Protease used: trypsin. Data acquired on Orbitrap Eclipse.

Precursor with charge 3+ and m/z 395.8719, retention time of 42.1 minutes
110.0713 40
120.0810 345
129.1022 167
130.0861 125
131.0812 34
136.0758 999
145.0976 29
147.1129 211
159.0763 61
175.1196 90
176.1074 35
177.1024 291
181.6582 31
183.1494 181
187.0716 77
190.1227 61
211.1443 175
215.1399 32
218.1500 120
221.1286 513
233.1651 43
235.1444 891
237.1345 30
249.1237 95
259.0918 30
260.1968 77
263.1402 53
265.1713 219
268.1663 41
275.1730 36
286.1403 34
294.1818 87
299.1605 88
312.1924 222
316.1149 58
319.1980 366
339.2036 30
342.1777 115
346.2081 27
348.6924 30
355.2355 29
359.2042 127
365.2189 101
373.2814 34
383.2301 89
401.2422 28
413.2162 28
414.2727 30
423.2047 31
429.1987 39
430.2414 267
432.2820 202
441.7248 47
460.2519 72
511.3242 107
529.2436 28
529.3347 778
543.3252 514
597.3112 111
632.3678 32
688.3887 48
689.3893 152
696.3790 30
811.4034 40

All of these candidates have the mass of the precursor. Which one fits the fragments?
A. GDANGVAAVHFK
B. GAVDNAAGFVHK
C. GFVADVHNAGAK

C (GFVADVHNAGAK). Tally of matched b and y ions: 2 for A, 1 for B and 11 for C.

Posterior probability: 99%
Peak annotations: 147.1129 -> y1+; 218.1500 -> y2+; 275.1730 -> y3+; 346.2081 -> y4+; 460.2519 -> y5+; 597.3112 -> y6+; 299.1605 -> y6++; 696.3790 -> y7+; 348.6924 -> y7++; 811.4034 -> y8+; 441.7248 -> y9++; 129.1022 -> y1-H2O+; 130.0861 -> y1-NH3+; 177.1024 -> a2+; 110.0713 -> Imm-H; 120.0810 -> Imm-F